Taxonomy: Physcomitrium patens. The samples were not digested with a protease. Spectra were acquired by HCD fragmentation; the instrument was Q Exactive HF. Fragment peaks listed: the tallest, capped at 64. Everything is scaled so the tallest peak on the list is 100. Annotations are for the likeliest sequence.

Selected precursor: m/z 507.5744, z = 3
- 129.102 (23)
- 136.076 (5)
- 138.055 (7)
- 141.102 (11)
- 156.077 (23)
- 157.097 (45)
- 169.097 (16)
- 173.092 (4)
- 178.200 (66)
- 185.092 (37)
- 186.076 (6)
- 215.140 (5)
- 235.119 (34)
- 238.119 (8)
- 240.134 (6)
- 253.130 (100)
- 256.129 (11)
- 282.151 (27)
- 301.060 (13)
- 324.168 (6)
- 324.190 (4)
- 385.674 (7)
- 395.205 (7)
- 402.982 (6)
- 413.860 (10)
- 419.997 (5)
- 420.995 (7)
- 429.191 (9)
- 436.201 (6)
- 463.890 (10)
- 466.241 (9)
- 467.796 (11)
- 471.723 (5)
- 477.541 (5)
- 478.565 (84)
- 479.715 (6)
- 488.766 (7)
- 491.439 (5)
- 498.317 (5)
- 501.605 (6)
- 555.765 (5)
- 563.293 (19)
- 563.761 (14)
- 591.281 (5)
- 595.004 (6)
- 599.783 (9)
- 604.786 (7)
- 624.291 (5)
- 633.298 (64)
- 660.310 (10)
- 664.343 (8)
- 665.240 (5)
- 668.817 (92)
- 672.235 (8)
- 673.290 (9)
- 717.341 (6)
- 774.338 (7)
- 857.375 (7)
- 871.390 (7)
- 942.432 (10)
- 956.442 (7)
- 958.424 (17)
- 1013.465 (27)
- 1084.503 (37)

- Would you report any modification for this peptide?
  None.

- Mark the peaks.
  y1 +H 156.077; y2 +P 253.130; y3 +A 324.168; y4 +A 395.205; y5 +A 466.241; y6 +P 563.293; y6(2+) 282.151; y7 +T 664.343; y12(2+) 604.786; y13(2+) +G 633.298; y14(2+) +A 668.817; y15(2+) +P 717.341; y15(3+) 478.565; b2 +SP 185.092; b3 +A 256.129; b9 857.375; b9(2+) 429.191; b10 +T 958.424; b10(2+) 479.715; b12(2+) +PA 563.761; y2-H2O 235.119; y13-H2O(2+) 624.291; b3-H2O 238.119; a2 157.097; PA-CO internal 141.102; PA internal 169.097; PAA internal 240.134

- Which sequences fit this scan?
  - SPAGSARDDTPAAAPH | 99%